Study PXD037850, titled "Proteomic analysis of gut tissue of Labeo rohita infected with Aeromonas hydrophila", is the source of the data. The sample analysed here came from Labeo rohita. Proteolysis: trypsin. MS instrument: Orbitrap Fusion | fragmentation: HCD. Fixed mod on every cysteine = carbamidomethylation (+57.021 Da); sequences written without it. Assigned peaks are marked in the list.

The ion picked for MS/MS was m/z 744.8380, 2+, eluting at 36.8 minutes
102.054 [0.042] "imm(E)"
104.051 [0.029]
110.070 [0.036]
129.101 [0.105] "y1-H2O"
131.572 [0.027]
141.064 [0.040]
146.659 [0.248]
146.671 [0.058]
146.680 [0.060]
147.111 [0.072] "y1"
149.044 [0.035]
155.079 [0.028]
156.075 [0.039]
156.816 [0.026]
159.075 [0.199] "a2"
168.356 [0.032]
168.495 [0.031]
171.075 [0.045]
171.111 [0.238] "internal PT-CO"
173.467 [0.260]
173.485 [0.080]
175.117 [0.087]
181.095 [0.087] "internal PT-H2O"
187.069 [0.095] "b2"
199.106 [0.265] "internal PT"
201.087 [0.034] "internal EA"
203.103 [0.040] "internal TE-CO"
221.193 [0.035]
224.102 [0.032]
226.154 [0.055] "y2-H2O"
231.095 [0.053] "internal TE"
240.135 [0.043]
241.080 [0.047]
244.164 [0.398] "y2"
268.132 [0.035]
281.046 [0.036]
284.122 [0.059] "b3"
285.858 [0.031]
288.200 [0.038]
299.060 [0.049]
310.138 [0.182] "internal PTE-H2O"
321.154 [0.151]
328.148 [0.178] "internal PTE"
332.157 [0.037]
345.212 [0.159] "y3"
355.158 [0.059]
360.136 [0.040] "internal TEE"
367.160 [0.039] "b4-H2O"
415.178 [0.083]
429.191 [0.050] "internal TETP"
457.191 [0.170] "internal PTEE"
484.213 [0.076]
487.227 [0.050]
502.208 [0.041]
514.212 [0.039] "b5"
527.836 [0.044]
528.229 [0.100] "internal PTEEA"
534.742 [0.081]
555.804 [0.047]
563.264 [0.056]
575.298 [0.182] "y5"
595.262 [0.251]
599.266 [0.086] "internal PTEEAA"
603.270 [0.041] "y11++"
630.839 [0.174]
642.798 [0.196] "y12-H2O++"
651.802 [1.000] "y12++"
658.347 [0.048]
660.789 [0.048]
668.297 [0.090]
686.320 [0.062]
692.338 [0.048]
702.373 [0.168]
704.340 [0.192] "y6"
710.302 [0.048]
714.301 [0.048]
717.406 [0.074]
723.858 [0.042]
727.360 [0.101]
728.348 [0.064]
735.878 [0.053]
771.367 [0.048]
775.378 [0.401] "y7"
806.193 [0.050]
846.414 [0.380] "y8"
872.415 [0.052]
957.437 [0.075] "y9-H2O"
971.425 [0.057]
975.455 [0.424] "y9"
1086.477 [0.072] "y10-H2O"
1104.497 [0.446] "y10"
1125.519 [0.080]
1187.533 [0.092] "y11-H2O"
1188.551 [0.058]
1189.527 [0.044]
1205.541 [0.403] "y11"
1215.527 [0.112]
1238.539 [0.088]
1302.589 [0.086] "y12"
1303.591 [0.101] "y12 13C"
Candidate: DAPTEEAAETETPK 0.99
Molecular formula: C61H97N15O28; Precursor error: -0.9 ppm; Share of listed intensity explained: 62%; Backbone bonds with an ion: 11 of 13; Source protein: Nucleolar protein 58 (H4Q32_011804, A0ABQ8MKC3); Residues: 498-511; Measured neutral mass: 1487.661 Da